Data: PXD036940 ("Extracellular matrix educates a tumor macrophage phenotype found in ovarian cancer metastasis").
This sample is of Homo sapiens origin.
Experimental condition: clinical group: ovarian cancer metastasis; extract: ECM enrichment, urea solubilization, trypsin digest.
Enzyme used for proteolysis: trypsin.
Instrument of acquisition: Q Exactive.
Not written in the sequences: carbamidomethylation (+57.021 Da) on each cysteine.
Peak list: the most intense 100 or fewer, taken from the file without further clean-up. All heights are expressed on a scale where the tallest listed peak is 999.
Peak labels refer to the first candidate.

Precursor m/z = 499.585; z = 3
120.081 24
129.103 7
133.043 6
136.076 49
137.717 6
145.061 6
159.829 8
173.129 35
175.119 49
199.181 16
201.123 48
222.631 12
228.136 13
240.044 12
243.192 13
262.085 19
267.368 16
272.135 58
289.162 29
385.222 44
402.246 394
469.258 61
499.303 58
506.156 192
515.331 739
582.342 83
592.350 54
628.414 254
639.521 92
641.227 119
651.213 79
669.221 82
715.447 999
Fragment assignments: 133.043 is a1 | 136.076 is imm(Y) | 173.129 is int. LS-28 | 175.119 is y1 | 201.123 is int. LS | 228.136 is int. LN | 262.085 is b2 | 272.135 is y2-17 | 289.162 is y2 | 385.222 is y3-17 | 402.246 is y3 | 506.156 is b4 | 515.331 is y4 | 628.414 is y5 | 641.227 is a5 | 651.213 is b5-18 | 669.221 is b5 | 715.447 is y6
Match: CTEDYLSLILNR
How sure: 99%
Mods: only the fixed ones
Molecular formula: C64H105N17O22S
Monoisotopic mass: 1495.7341 Da
Bond coverage: 9 of 11
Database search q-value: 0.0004
Protein's organism: Bos taurus
Precursor neutral mass: 1495.733 Da
Termini: one end was not made by the enzyme